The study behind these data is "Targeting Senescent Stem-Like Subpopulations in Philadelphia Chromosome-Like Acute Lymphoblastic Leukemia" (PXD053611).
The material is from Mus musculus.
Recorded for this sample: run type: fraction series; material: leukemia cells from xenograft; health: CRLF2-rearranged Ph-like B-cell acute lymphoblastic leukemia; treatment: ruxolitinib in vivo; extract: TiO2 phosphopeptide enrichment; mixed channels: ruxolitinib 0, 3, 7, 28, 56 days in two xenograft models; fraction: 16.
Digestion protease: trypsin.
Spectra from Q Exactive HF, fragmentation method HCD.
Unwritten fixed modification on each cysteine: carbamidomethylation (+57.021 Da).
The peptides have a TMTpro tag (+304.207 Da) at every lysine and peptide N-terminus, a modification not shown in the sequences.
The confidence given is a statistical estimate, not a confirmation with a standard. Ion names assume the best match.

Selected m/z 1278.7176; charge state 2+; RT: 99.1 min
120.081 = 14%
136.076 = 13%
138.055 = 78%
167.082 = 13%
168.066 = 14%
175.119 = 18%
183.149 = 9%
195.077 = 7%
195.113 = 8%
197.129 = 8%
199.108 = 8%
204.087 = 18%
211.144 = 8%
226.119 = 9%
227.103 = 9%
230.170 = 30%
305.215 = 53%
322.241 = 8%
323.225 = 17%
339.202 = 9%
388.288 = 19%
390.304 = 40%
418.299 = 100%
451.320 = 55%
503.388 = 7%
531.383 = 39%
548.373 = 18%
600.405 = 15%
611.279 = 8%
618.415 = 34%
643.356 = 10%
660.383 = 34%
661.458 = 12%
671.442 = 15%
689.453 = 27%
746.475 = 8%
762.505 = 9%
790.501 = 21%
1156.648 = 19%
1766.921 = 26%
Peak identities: 175.12 -> y1 +R; 660.38 -> y5; 1156.65 -> y10; 1766.92 -> y16; 418.30 -> b1 +L; 531.38 -> b2 +L; 618.42 -> b3 +S; 689.45 -> b4 +A; 790.50 -> b5 +T; 643.36 -> y5-NH3; 600.41 -> b3-H2O; 671.44 -> b4-H2O; 390.30 -> a1; 503.39 -> a2; 661.46 -> a4; 762.51 -> a5; 183.15 -> int(IP-CO); 195.11 -> int(PP); 199.11 -> int(TP); 211.14 -> int(IP); 339.20 -> int(PLQ); 611.28 -> int(PPSSQN); 120.08 -> imm(F); 305.22 -> intact tag
ID: LLSATPPSSQNPATNIPLQFR
Conf.: 90%
Close rivals: none in contention
Mods: only the fixed ones | Molecular formula: C108[13C]7H187N29[15N]2O34 | Calculated mass: 2555.4032 Da | Explained intensity: 63% | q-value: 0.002 | Precursor neutral mass: 2555.421 Da | Stretches of unproven order: P6-N11, P12-I16, P17-F20